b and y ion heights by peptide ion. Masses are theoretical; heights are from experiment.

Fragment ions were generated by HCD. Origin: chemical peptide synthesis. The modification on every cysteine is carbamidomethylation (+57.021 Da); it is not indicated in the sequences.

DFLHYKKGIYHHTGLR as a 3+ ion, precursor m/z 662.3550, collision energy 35
<pre>
	<peak mz="175.119" i="695"/> y1
	<peak mz="263.103" i="491"/> b2
	<peak mz="288.203" i="51"/> y2
	<peak mz="292.169" i="424"/> y5²⁺
	<peak mz="345.224" i="169"/> y3
	<peak mz="360.699" i="322"/> y6²⁺
	<peak mz="376.187" i="34"/> b3
	<peak mz="442.230" i="102"/> y7²⁺
	<peak mz="446.272" i="627"/> y4
	<peak mz="498.772" i="34"/> y8²⁺
	<peak mz="513.246" i="271"/> b4
	<peak mz="527.283" i="169"/> y9²⁺
	<peak mz="551.806" i="17"/> b9²⁺
	<peak mz="583.331" i="1000"/> y5
	<peak mz="591.331" i="288"/> y10²⁺
	<peak mz="633.338" i="51"/> b10²⁺
	<peak mz="655.378" i="271"/> y11²⁺
	<peak mz="676.309" i="85"/> b5
	<peak mz="701.867" i="68"/> b11²⁺
	<peak mz="720.390" i="390"/> y6
	<peak mz="736.910" i="339"/> y12²⁺
	<peak mz="770.396" i="51"/> b12²⁺
	<peak mz="804.404" i="34"/> b6
	<peak mz="805.439" i="169"/> y13²⁺
	<peak mz="861.981" i="34"/> y14²⁺
	<peak mz="883.453" i="237"/> y7
	<peak mz="905.973" i="34"/> b15²⁺
	<peak mz="989.520" i="17"/> b8
	<peak mz="996.537" i="51"/> y8
	<peak mz="1053.559" i="203"/> y9
	<peak mz="1181.654" i="85"/> y10
	<peak mz="1309.749" i="34"/> y11
</pre>

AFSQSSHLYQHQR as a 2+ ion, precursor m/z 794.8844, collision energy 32
<pre>
	<peak mz="175.119" i="388"/> y1
	<peak mz="219.113" i="347"/> b2
	<peak mz="303.178" i="306"/> y2
	<peak mz="440.236" i="510"/> y3
	<peak mz="491.254" i="224"/> y7²⁺
	<peak mz="534.770" i="143"/> y8²⁺
	<peak mz="568.295" i="510"/> y4
	<peak mz="578.286" i="388"/> y9²⁺
	<peak mz="642.316" i="204"/> y10²⁺
	<peak mz="685.832" i="1000"/> y11²⁺
	<peak mz="731.358" i="959"/> y5
	<peak mz="745.326" i="204"/> b7
	<peak mz="759.366" i="428"/> y12²⁺
	<peak mz="844.442" i="755"/> y6
	<peak mz="858.410" i="204"/> b8
	<peak mz="981.501" i="571"/> y7
	<peak mz="1021.474" i="122"/> b9
	<peak mz="1068.533" i="653"/> y8
	<peak mz="1149.532" i="122"/> b10
	<peak mz="1155.565" i="714"/> y9
	<peak mz="1370.656" i="143"/> y11
</pre>

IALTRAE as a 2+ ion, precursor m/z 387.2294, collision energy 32
<pre>
	<peak mz="148.060" i="10"/> y1
	<peak mz="185.128" i="190"/> b2
	<peak mz="219.098" i="20"/> y2
	<peak mz="375.199" i="40"/> y3
	<peak mz="476.246" i="280"/> y4
	<peak mz="589.330" i="850"/> y5
	<peak mz="660.367" i="1000"/> y6
</pre>

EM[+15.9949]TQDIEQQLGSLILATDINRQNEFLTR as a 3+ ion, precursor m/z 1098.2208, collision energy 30
<pre>
	<peak mz="175.119" i="62"/> y1
	<peak mz="277.085" i="161"/> b2
	<peak mz="378.133" i="62"/> b3
	<peak mz="506.192" i="12"/> b4
	<peak mz="536.319" i="62"/> y4
	<peak mz="621.218" i="62"/> b5
	<peak mz="645.849" i="123"/> y10²⁺
	<peak mz="703.363" i="12"/> y11²⁺
	<peak mz="734.303" i="49"/> b6
	<peak mz="753.887" i="62"/> y12²⁺
	<peak mz="789.405" i="111"/> y13²⁺
	<peak mz="845.947" i="198"/> y14²⁺
	<peak mz="863.345" i="12"/> b7
	<peak mz="902.489" i="111"/> y15²⁺
	<peak mz="959.031" i="74"/> y16²⁺
	<peak mz="1002.547" i="86"/> y17²⁺
	<peak mz="1031.058" i="766"/> y18²⁺
	<peak mz="1087.600" i="556"/> y19²⁺
	<peak mz="1151.629" i="444"/> y20²⁺
	<peak mz="1215.659" i="531"/> y21²⁺
	<peak mz="1280.180" i="1000"/> y22²⁺
	<peak mz="1290.691" i="62"/> y10
	<peak mz="1336.722" i="296"/> y23²⁺
	<peak mz="1394.235" i="271"/> y24²⁺
	<peak mz="1458.265" i="86"/> y25²⁺
	<peak mz="1508.789" i="148"/> y26²⁺
</pre>

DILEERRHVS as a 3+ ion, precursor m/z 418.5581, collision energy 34
<pre>
	<peak mz="106.050" i="10"/> y1
	<peak mz="229.118" i="40"/> b2
	<peak mz="327.693" i="80"/> y5²⁺
	<peak mz="342.177" i="20"/> y3
	<peak mz="392.215" i="140"/> y6²⁺
	<peak mz="456.736" i="150"/> y7²⁺
	<peak mz="513.278" i="1000"/> y8²⁺
	<peak mz="569.820" i="30"/> y9²⁺
	<peak mz="574.812" i="10"/> b9²⁺
</pre>

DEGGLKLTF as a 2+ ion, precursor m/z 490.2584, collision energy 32
<pre>
	<peak mz="166.086" i="1000"/> y1
	<peak mz="245.077" i="960"/> b2
	<peak mz="267.134" i="340"/> y2
	<peak mz="302.098" i="120"/> b3
	<peak mz="359.120" i="220"/> b4
	<peak mz="380.218" i="30"/> y3
	<peak mz="472.204" i="140"/> b5
	<peak mz="508.313" i="350"/> y4
	<peak mz="600.299" i="70"/> b6
	<peak mz="621.397" i="90"/> y5
	<peak mz="678.419" i="100"/> y6
	<peak mz="713.383" i="290"/> b7
	<peak mz="735.440" i="770"/> y7
	<peak mz="814.430" i="200"/> b8
</pre>

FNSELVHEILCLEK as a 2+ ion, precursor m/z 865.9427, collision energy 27
<pre>
	<peak mz="147.113" i="180"/> y1
	<peak mz="262.119" i="210"/> b2
	<peak mz="276.155" i="200"/> y2
	<peak mz="349.151" i="90"/> b3
	<peak mz="389.239" i="170"/> y3
	<peak mz="478.193" i="170"/> b4
	<peak mz="521.273" i="130"/> y8²⁺
	<peak mz="549.270" i="250"/> y4
	<peak mz="570.808" i="40"/> y9²⁺
	<peak mz="591.277" i="170"/> b5
	<peak mz="627.350" i="130"/> y10²⁺
	<peak mz="662.354" i="260"/> y5
	<peak mz="671.827" i="70"/> b11²⁺
	<peak mz="690.346" i="140"/> b6
	<peak mz="691.871" i="130"/> y11²⁺
	<peak mz="728.369" i="30"/> b12²⁺
	<peak mz="735.387" i="450"/> y12²⁺
	<peak mz="775.438" i="150"/> y6
	<peak mz="792.409" i="220"/> y13²⁺
	<peak mz="827.405" i="140"/> b7
	<peak mz="904.481" i="370"/> y7
	<peak mz="956.447" i="220"/> b8
	<peak mz="1041.540" i="1000"/> y8
	<peak mz="1069.531" i="200"/> b9
	<peak mz="1140.608" i="440"/> y9
	<peak mz="1182.615" i="200"/> b10
	<peak mz="1253.692" i="220"/> y10
	<peak mz="1342.646" i="130"/> b11
	<peak mz="1382.735" i="70"/> y11
	<peak mz="1455.730" i="130"/> b12
	<peak mz="1469.767" i="120"/> y12
	<peak mz="1584.773" i="150"/> b13
</pre>

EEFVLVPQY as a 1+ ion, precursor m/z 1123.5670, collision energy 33
<pre>
	<peak mz="182.081" i="10"/> y1
	<peak mz="259.092" i="330"/> b2
	<peak mz="310.140" i="160"/> y2
	<peak mz="406.161" i="800"/> b3
	<peak mz="407.193" i="1000"/> y3
	<peak mz="505.229" i="620"/> b4
	<peak mz="506.261" i="90"/> y4
	<peak mz="618.313" i="210"/> b5
	<peak mz="717.382" i="10"/> b6
</pre>

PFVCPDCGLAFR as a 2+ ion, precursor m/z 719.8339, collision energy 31
<pre>
	<peak mz="175.119" i="110"/> y1
	<peak mz="245.128" i="870"/> b2
	<peak mz="322.187" i="30"/> y2
	<peak mz="344.197" i="300"/> b3
	<peak mz="393.224" i="40"/> y3
	<peak mz="468.224" i="90"/> y8²⁺
	<peak mz="504.228" i="120"/> b4
	<peak mz="506.309" i="10"/> y4
	<peak mz="548.239" i="150"/> y9²⁺
	<peak mz="563.330" i="50"/> y5
	<peak mz="601.280" i="10"/> b5
	<peak mz="723.361" i="330"/> y6
	<peak mz="838.388" i="90"/> y7
	<peak mz="935.440" i="1000"/> y8
	<peak mz="1095.471" i="630"/> y9
	<peak mz="1194.539" i="460"/> y10
	<peak mz="1341.608" i="120"/> y11
</pre>

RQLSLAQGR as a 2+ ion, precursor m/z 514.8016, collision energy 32
<pre>
	<peak mz="175.119" i="540"/> y1
	<peak mz="232.140" i="100"/> y2
	<peak mz="243.145" i="20"/> b4²⁺
	<peak mz="285.167" i="110"/> b2
	<peak mz="335.206" i="90"/> b6²⁺
	<peak mz="360.199" i="80"/> y3
	<peak mz="398.251" i="110"/> b3
	<peak mz="427.746" i="120"/> b8²⁺
	<peak mz="431.236" i="150"/> y4
	<peak mz="485.283" i="450"/> b4
	<peak mz="544.320" i="110"/> y5
	<peak mz="598.367" i="460"/> b5
	<peak mz="631.352" i="320"/> y6
	<peak mz="669.404" i="630"/> b6
	<peak mz="744.436" i="470"/> y7
	<peak mz="797.463" i="410"/> b7
	<peak mz="854.484" i="360"/> b8
	<peak mz="872.495" i="1000"/> y8
</pre>

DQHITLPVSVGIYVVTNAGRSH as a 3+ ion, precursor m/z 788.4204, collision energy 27
<pre>
	<peak mz="156.077" i="1000"/> y1
	<peak mz="243.109" i="167"/> y2
	<peak mz="381.152" i="417"/> b3
	<peak mz="421.217" i="167"/> y8²⁺
	<peak mz="456.231" i="83"/> y4
	<peak mz="494.236" i="417"/> b4
	<peak mz="527.268" i="333"/> y5
	<peak mz="552.283" i="167"/> y10²⁺
	<peak mz="574.309" i="750"/> b11²⁺
	<peak mz="630.851" i="333"/> b12²⁺
	<peak mz="641.311" i="417"/> y6
	<peak mz="708.367" i="333"/> b6
	<peak mz="712.383" i="583"/> b13²⁺
	<peak mz="730.386" i="167"/> y14²⁺
	<peak mz="742.359" i="667"/> y7
	<peak mz="761.917" i="250"/> b14²⁺
	<peak mz="805.420" i="83"/> b7
	<peak mz="828.447" i="833"/> y16²⁺
	<peak mz="841.427" i="750"/> y8
	<peak mz="935.513" i="583"/> y18²⁺
	<peak mz="940.496" i="417"/> y9
	<peak mz="992.055" i="250"/> y19²⁺
	<peak mz="1060.584" i="167"/> y20²⁺
	<peak mz="1061.076" i="167"/> b20²⁺
	<peak mz="1103.559" i="417"/> y10
	<peak mz="1147.611" i="250"/> b11
	<peak mz="1260.695" i="83"/> b12
	<peak mz="1273.665" i="167"/> y12
</pre>